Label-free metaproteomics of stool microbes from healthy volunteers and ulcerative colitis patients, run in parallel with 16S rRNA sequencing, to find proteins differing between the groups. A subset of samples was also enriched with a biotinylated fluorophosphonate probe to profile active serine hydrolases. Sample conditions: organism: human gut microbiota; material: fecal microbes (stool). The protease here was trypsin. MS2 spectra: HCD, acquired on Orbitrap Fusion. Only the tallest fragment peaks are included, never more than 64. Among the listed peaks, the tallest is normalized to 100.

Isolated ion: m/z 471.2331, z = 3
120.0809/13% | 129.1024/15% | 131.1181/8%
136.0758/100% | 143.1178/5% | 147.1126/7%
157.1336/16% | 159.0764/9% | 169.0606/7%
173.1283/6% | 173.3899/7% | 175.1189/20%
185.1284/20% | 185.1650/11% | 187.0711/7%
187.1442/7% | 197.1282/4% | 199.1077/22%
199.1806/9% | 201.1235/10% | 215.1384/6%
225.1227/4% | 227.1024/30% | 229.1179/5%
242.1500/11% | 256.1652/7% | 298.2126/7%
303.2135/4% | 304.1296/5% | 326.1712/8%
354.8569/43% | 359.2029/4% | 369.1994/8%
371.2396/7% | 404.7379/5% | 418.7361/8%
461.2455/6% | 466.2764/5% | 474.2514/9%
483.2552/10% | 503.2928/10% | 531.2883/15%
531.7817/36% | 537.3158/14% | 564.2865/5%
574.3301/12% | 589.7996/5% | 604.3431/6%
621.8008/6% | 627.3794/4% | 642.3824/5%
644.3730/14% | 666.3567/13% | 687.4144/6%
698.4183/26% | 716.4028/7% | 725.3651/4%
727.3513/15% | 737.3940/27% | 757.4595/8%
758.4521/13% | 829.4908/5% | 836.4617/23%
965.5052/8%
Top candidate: EGYPEVAEAYKR
Conf.: 99%
Could also be: none
Modified residues: none | Monoisotopic mass: 1410.6779 Da | Matched intensity: 46% | Bond coverage: 10 of 11 | Measured neutral mass: 1410.677 Da | Residues the ladder does not order: E1-G2
Explained peaks: 136.0758 = imm(Y); 159.0764 = a2; 169.0606 = b2-H2O; 175.1189 = y1; 187.0711 = b2; 303.2135 = y2; 326.1712 = int PEV; 354.8569 = y9^3+; 369.1994 = y6^2+; 418.7361 = y7^2+; 466.2764 = y3; 474.2514 = y8-H2O^2+; 483.2552 = y8^2+; 531.7817 = y9^2+; 537.3158 = y4; 666.3567 = y5; 737.3940 = y6; 836.4617 = y7; 965.5052 = y8